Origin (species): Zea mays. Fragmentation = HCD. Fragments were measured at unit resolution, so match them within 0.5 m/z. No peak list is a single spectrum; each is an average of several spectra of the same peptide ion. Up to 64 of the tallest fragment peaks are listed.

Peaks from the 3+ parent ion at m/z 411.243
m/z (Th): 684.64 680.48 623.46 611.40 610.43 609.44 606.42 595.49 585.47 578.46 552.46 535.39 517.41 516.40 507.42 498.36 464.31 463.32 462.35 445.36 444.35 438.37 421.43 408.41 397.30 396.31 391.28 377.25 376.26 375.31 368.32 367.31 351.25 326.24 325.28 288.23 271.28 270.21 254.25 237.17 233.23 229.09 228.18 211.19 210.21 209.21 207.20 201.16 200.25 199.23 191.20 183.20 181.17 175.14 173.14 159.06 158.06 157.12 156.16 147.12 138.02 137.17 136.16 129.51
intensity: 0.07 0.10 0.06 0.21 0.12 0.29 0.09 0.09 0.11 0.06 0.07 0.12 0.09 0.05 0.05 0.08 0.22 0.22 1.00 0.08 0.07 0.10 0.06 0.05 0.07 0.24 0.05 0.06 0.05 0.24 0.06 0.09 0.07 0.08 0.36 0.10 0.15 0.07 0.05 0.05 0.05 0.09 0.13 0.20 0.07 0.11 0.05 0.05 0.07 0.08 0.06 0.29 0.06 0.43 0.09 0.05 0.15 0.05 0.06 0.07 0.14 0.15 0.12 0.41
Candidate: KVPLNAFSSIR
Probability: 0.99
Mods: none | Calculated mass: 1230.7085 Da | Cleavages seen: 9 of 10
Identified fragments:
175.14: y1
211.19: b2-NH3
228.18: b2
270.21: y2-H2O
271.28: y2-NH3
288.23: y2
325.28: b3
375.31: y3
376.26: y3 isotope
438.37: b4
444.35: y4-H2O
445.36: y8-H2O²⁺ or y4-NH3
462.35: y4
463.32: y4 isotope
609.44: y5
610.43: y5 isotope
623.46: b6
680.48: y6